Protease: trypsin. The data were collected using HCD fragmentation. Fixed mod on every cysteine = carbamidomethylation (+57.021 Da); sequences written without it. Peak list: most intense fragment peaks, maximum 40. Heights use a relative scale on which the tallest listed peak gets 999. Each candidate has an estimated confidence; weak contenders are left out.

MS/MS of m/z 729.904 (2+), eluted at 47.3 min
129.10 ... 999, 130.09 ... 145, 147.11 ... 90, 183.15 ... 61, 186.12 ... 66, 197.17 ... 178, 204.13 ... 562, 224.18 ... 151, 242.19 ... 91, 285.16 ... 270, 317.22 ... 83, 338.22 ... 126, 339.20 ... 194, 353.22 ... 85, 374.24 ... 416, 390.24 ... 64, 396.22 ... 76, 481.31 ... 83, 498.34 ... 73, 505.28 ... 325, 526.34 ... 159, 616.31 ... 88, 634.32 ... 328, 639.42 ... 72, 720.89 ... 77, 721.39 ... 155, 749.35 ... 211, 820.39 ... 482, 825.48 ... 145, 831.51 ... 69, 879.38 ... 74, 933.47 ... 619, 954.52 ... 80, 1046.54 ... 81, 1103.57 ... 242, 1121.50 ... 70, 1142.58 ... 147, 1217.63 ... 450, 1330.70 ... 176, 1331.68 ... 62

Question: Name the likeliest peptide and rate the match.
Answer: KLNGILADEMGLGK
Match confidence: 99%
Other candidates: none

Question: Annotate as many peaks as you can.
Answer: 147.11 is y_1, 204.13 is y_2, 317.22 is y_3, 374.24 is y_4, 505.28 is y_5, 634.32 is y_6, 749.35 is y_7, 820.39 is y_8, 933.47 is y_9, 1046.54 is y_10, 1103.57 is y_11, 1217.63 is y_12, 1330.70 is y_13, 242.19 is b_2, 526.34 is b_5, 639.42 is b_6, 825.48 is b_8, 954.52 is b_9, 1142.58 is b_11, 129.10 is y_1-H2O, 130.09 is y_1-NH3, 186.12 is y_2-H2O, 616.31 is y_6-H2O, 224.18 is b_2-H2O, 338.22 is b_3-H2O, 339.20 is b_3-NH3, 396.22 is b_4-NH3, 498.34 is a_5, 720.89 is parent-H2O 2+, 721.39 is parent-NH3 2+, 285.16 is internal LNG